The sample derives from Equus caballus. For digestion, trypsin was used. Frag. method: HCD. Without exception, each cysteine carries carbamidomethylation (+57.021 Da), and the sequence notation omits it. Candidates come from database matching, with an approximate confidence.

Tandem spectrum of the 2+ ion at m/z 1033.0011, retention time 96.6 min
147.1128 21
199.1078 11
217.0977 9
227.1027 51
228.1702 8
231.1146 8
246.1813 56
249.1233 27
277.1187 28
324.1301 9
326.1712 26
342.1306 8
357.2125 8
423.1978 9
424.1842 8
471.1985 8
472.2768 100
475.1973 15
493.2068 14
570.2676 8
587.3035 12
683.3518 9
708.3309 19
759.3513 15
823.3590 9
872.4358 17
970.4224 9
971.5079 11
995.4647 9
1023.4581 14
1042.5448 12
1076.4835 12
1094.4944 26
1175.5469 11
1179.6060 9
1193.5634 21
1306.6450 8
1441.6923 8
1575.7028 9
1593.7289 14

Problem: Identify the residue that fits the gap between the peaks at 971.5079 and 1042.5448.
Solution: The spacing comes out at 71.0369. That corresponds to alanine (A), residue mass 71.0371.

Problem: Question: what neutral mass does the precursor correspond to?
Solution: The m/z less the proton mass (1.00728), all multiplied by 2, is 2063.988 Da.

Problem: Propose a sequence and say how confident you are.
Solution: EFFSLFDHAVLGDDPEVK
Probability: 0.99

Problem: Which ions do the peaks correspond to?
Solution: 472.2768 y4, 246.1813 y2, 227.1027 internal-PE, 277.1187 b2, 249.1233 a2, 1094.4944 b9, 326.1712 internal-PEV, 1193.5634 b10, 147.1128 y1, 872.4358 y8, 759.3513 y7, 493.2068 b4-H2O, 1023.4581 b8, 1593.7289 b14, 587.3035 y5, 1076.4835 b9-H2O, 1042.5448 y10, 199.1078 internal-PE-CO, 1175.5469 b10-H2O, 971.5079 y9, 1575.7028 b14-H2O, 1179.6060 y11, 995.4647 a8, 423.1978 internal-DHAV, 324.1301 internal-DHA, 471.1985 internal-FDHA, 1306.6450 b11, 424.1842 b3, 1441.6923 y13, 342.1306 internal-DPE, 357.2125 y3-H2O, 228.1702 y2-H2O

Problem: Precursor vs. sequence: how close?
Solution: m/z (calc) = 1032.9993; error = +1.8 ppm.

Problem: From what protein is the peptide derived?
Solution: Pseudouridine 5'-phosphatase (PUDP, F6Q1R8), residues 132 to 149.

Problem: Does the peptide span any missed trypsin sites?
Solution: None were missed.

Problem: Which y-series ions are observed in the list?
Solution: y1, y2, y4, y5, y7, y8, y9, y10, y11 and y13.